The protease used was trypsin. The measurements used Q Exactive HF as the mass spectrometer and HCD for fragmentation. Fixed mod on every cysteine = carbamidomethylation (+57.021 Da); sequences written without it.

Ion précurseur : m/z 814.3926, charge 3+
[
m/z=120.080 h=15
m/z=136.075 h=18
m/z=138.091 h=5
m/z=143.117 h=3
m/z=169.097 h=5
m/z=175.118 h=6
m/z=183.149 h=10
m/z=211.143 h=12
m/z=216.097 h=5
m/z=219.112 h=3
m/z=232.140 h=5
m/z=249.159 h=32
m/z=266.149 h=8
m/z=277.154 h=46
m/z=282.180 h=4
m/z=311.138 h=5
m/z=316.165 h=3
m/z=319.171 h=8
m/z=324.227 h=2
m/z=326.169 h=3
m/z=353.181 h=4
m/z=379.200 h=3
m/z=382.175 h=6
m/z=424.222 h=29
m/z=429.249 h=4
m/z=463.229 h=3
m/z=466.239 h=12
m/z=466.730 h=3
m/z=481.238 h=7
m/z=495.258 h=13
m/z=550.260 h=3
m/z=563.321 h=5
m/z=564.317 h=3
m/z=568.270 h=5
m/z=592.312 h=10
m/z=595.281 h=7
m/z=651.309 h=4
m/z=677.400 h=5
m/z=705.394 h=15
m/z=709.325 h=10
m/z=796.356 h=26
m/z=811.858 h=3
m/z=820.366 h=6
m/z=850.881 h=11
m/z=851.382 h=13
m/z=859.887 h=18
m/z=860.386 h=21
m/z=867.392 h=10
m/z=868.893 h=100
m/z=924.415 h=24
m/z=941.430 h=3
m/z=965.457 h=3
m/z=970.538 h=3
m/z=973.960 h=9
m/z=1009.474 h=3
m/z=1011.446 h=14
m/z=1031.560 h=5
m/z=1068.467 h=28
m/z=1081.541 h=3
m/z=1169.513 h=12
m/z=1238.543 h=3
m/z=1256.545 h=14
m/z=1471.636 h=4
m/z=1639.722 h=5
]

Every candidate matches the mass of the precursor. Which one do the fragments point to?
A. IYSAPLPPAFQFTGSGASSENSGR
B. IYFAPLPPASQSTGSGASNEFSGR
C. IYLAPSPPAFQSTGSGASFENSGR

Chosen: B (IYFAPLPPASQSTGSGASNEFSGR).

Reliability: 0.99
Fragment matches:
m/z 868.893: y18 2+
m/z 277.154: b2
m/z 249.159: a2
m/z 424.222: b3
m/z 1068.467: y11
m/z 796.356: y7
m/z 924.415: y9
m/z 860.386: y18-NH3 2+
m/z 136.075: Imm-Y
m/z 859.887: y18-H2O 2+
m/z 120.080: Imm-F
m/z 705.394: b6
m/z 1011.446: y10
m/z 1256.545: y13
m/z 495.258: b4
m/z 1169.513: y12
m/z 211.143: internal-PL
m/z 466.239: y4
m/z 592.312: b5
m/z 183.149: internal-PL-CO
m/z 867.392: y8
m/z 709.325: y6
m/z 973.960: y20 2+
m/z 319.171: y3
m/z 266.149: internal-PPA
m/z 481.238: internal-PPASQ
m/z 595.281: y5
m/z 820.366: y17 2+
m/z 382.175: internal-YFA
m/z 175.118: y1
m/z 232.140: y2
m/z 1639.722: y17
m/z 311.138: internal-YF
m/z 568.270: internal-PPASQS
m/z 216.097: internal-SQ
m/z 169.097: internal-AP
m/z 677.400: a6
m/z 563.321: internal-PLPPAS
m/z 353.181: internal-PPAS
m/z 1471.636: y15
m/z 429.249: internal-FAPL
m/z 282.180: internal-APL
m/z 316.165: internal-FAP
m/z 1009.474: y21 2+
m/z 564.317: a5
m/z 811.858: y17-NH3 2+
m/z 970.538: b9
m/z 219.112: internal-FA
m/z 1238.543: y13-H2O